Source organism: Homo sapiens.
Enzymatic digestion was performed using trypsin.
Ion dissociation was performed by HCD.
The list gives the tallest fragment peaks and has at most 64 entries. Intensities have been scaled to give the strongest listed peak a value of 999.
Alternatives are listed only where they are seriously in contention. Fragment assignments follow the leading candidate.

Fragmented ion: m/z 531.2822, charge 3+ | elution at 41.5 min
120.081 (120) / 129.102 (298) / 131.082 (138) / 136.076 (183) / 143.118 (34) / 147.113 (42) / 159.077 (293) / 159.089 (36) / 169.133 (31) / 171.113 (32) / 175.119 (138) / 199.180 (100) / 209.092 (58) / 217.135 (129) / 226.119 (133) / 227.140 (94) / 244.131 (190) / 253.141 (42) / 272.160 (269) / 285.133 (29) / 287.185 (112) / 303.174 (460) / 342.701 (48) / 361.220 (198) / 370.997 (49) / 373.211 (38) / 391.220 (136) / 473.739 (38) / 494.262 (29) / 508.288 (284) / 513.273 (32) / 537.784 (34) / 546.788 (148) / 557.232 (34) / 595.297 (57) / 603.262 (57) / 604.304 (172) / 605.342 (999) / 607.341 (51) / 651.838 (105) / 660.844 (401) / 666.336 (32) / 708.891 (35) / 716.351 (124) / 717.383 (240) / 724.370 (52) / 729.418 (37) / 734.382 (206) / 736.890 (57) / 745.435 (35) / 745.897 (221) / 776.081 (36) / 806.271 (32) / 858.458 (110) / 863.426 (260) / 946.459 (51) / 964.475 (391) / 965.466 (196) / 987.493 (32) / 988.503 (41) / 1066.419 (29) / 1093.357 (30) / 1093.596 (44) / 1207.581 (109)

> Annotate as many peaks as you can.
175.119 (y1); 361.220 (y3); 508.288 (y4); 605.342 (y5); 303.174 (y5(2+)); 734.382 (y6); 863.426 (y7); 964.475 (y8); 546.788 (y9(2+)); 604.304 (y10(2+)); 660.844 (y11(2+)); 717.383 (y12(2+)); 745.897 (y13(2+)); 159.077 (b2); 272.160 (b3); 729.418 (b7); 858.458 (b8); 987.493 (b9); 946.459 (y8-H2O); 473.739 (y8-H2O(2+)); 537.784 (y9-H2O(2+)); 595.297 (y10-H2O(2+)); 651.838 (y11-H2O(2+)); 736.890 (y13-H2O(2+)); 131.082 (a2); 143.118 (internal-GL-CO); 171.113 (internal-GL); 244.131 (internal-DK); 120.081 (Imm-F)

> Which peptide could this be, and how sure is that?
  TGLIDKTQ(deam)EPFSVR, 0.99

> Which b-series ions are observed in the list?
b2, b3, b7, b8 and b9.

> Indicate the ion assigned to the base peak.
m/z 605.342 corresponds to y5, i.e. the last 5 residues (PFSVR), charge 1+.

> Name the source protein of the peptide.
mRNA-capping enzyme (RNGTT, O60942), residues 398 to 411.

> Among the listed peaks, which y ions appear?
y1, y3, y4, y5, y6, y7, y8, y9, y10, y11, y12 and y13.